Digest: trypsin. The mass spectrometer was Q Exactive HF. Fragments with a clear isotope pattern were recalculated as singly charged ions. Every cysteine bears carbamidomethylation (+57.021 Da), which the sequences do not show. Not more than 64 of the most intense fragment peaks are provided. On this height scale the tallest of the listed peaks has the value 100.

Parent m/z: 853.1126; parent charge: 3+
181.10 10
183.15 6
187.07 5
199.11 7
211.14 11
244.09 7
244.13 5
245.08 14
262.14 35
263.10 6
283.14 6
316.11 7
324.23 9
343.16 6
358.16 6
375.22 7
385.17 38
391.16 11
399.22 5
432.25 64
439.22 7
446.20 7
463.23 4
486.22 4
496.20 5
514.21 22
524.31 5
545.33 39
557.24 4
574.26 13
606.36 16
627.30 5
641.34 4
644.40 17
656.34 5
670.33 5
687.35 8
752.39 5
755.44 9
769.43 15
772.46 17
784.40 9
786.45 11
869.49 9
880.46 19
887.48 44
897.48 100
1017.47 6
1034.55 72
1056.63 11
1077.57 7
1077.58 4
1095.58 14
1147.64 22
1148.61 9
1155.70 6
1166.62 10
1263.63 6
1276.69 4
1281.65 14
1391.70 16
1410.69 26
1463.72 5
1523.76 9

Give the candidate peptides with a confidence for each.
LPLPANYQPTADELFDQVLGLDK, 99%

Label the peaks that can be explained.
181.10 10 int PT-H2O
183.15 6 a2
187.07 5 int AD
199.11 7 int PT
211.14 11 b2
244.09 7 int DQ
244.13 5 y2-H2O
245.08 14 int DE
262.14 35 y2
263.10 6 int FD
283.14 6 int PAN
316.11 7 int ADE
324.23 9 b3
343.16 6 int DQV
358.16 6 int DEL
375.22 7 y3
385.17 38 int PTAD
391.16 11 int FDQ
399.22 5 int LGLD
432.25 64 y4
439.22 7 ?
446.20 7 int PANY
463.23 4 ?
486.22 4 ?
496.20 5 ?
514.21 22 int PTADE
524.31 5 ?
545.33 39 y5
557.24 4 ?
574.26 13 int PANYQ
606.36 16 b6
627.30 5 int PTADEL
641.34 4 ?
644.40 17 y6
656.34 5 int PLPANY
670.33 5 ?
687.35 8 y12-H2O(2+)
752.39 5 b7-NH3
755.44 9 ?
769.43 15 b7
772.46 17 y7
784.40 9 ?
786.45 11 ?
869.49 9 a8
880.46 19 b8-NH3
887.48 44 y8
897.48 100 b8
1017.47 6 ?
1034.55 72 y9
1056.63 11 ?
1077.57 7 b10-H2O
1077.58 4 ?
1095.58 14 b10
1147.64 22 y10
1148.61 9 b11-H2O
1155.70 6 ?
1166.62 10 b11
1263.63 6 b12-H2O
1276.69 4 ?
1281.65 14 b12
1391.70 16 y12
1410.69 26 b13
1463.72 5 ?
1523.76 9 ?

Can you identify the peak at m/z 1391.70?
The peak at m/z 1391.70 comes from y12, that is, the last 12 residues (DELFDQVLGLDK), charge 1+.

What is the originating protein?
Uncharacterized protein (SMACR_00137, A0A8S8ZMI0), residues 248 to 270.